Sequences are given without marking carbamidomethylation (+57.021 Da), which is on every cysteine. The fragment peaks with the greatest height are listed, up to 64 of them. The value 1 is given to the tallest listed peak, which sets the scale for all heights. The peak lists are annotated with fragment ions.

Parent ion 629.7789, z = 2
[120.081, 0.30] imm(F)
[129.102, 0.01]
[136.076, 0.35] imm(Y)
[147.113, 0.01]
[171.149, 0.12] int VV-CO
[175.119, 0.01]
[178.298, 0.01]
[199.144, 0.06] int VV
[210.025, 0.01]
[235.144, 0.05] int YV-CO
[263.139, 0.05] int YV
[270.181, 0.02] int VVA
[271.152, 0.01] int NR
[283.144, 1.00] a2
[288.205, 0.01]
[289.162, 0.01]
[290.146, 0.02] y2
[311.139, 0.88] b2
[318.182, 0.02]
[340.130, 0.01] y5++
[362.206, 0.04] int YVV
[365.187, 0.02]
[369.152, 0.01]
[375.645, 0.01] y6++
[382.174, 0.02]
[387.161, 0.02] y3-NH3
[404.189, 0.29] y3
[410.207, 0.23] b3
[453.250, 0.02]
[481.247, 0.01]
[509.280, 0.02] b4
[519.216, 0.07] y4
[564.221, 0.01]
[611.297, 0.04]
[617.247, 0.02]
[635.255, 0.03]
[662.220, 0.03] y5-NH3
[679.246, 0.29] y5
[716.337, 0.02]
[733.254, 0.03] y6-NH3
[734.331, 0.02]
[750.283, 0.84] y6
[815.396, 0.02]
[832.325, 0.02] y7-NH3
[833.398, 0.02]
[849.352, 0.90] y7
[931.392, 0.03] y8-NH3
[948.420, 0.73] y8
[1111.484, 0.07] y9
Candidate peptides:
#1 FYVVACDNRD | 0.99
Modified residues: only the fixed ones | Theoretical neutral mass: 1257.5448 Da | Share of listed intensity explained: 95% | Backbone bonds with an ion: 8 of 9 | Measured neutral mass: 1257.543 Da | Termini: one end was not made by the enzyme | Stretches of unproven order: R9-D10

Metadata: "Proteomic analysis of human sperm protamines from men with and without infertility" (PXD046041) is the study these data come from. The biological source of the sample is Homo sapiens. Sample details: material: sperm; extract: acid-extracted protamines, gel bands of protamine 1 and 2. Proteins were digested with trypsin. Measured on Orbitrap Fusion Lumos.